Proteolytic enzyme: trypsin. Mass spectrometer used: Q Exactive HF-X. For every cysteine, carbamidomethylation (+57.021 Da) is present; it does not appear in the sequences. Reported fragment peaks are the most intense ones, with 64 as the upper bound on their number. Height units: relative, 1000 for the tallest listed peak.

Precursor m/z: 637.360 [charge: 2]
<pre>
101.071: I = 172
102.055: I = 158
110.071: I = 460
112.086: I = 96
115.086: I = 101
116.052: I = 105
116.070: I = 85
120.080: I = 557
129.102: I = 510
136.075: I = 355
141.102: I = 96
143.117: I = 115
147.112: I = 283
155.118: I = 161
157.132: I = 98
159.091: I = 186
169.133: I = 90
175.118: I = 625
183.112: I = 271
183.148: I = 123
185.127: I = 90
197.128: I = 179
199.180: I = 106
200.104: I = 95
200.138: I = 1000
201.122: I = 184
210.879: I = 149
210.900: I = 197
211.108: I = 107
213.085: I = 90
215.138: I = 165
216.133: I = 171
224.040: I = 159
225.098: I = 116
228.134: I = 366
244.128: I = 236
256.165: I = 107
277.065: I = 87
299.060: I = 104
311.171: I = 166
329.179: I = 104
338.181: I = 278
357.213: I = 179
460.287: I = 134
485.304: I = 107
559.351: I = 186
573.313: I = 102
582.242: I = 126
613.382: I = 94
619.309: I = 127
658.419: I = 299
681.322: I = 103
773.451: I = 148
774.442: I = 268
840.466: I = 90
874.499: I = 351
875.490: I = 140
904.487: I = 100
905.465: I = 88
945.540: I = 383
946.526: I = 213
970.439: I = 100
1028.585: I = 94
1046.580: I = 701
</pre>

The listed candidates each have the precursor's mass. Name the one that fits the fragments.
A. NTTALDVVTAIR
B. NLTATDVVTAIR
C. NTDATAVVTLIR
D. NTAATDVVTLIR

B = NLTATDVVTAIR.

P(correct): 99%
Annotation: 175.118 y1; 460.287 y4; 559.351 y5; 658.419 y6; 773.451 y7; 874.499 y8; 945.540 y9; 1046.580 y10; 228.134 b2; 329.179 b3; 1028.585 y10-H2O; 211.108 b2-NH3; 311.171 b3-H2O; 200.138 a2; 112.086 R-NH3 immonium